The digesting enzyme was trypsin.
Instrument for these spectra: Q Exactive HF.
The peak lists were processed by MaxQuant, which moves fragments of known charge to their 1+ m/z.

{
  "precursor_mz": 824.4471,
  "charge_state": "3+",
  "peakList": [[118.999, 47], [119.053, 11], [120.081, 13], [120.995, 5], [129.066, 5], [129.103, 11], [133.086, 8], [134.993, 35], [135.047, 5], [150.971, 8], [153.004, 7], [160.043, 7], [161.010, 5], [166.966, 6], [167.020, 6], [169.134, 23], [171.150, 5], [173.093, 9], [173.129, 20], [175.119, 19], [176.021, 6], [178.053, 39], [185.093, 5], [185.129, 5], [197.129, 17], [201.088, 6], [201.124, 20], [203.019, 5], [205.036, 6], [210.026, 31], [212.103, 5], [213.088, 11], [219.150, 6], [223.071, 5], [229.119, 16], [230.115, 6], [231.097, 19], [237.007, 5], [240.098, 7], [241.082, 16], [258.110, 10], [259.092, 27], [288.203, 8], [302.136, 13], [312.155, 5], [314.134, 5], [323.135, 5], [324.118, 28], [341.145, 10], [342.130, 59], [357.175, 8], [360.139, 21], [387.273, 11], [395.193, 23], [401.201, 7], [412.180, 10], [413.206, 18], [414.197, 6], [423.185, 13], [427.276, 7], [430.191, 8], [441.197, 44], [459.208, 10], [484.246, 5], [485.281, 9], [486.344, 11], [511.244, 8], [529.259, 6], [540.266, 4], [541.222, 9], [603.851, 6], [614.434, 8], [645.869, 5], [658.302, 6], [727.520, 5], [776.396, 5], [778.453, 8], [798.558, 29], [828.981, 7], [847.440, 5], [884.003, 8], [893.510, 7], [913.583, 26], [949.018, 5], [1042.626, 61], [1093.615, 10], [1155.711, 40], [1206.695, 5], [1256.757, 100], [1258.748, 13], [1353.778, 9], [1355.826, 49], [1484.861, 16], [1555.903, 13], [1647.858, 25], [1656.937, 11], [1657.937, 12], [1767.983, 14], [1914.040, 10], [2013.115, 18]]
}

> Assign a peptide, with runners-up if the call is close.
EETVVEQTAEVTIEDALKVVLR - 0.99

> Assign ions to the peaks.
173.093 = internal TA, 173.129 = internal TV-CO, 175.119 = y1, 185.129 = internal AL, 201.088 = internal AE, 201.124 = internal TV, 212.103 = internal QT-H2O, 229.119 = internal VE, 230.115 = internal QT, 231.097 = a2, 240.098 = internal EQ-H2O, 241.082 = b2-H2O, 258.110 = internal EQ, 259.092 = b2, 288.203 = y2, 302.136 = internal TAE, 342.130 = b3-H2O, 357.175 = internal VEQ, 360.139 = b3, 387.273 = y3, 401.201 = internal TAEV, 430.191 = internal EQTA, 441.197 = b4-H2O, 459.208 = b4, 486.344 = y4, 540.266 = b5-H2O, 614.434 = y5, 727.520 = y6, 778.453 = y14²⁺, 798.558 = y7, 828.981 = y15²⁺, 884.003 = y16-H2O²⁺, 913.583 = y8, 949.018 = y17-NH3²⁺, 1042.626 = y9, 1155.711 = y10, 1256.757 = y11, 1355.826 = y12, 1484.861 = y13, 1555.903 = y14, 1656.937 = y15, 1657.937 = y15 isotope, 1767.983 = y16-NH3, 1914.040 = y17, 2013.115 = y18

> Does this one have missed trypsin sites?
1, C-terminal to K18.